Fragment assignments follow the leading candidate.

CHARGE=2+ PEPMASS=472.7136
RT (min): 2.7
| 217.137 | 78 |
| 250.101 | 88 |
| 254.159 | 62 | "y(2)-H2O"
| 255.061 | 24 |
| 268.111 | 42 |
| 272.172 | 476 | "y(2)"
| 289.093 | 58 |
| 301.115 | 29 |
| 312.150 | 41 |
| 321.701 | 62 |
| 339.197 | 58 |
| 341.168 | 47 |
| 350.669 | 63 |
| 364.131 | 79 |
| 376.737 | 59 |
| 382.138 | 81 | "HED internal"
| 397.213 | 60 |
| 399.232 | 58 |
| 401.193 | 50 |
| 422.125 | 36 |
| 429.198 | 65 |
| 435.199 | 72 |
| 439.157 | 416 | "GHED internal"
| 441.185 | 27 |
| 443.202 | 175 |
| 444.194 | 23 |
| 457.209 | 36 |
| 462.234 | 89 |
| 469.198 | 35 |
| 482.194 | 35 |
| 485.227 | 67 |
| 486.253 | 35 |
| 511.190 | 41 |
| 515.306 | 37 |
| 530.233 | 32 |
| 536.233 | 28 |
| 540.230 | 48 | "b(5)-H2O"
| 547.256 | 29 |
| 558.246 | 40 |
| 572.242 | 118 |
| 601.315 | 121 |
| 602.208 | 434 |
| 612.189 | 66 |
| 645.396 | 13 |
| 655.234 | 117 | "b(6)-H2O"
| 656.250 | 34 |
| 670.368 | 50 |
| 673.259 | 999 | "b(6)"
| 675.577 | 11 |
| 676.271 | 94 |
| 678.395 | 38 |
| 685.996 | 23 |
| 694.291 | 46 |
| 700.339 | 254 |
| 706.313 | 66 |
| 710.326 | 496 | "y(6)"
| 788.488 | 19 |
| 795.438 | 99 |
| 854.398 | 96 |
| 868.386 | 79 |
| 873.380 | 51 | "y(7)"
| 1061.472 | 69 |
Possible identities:
  AYGHEDPR 75%

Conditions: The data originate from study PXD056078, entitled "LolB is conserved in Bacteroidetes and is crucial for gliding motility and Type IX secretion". The sample material stems from Flavobacterium johnsoniae. Digestion was done with trypsin. The experiment used timsTOF Pro as its mass spectrometer.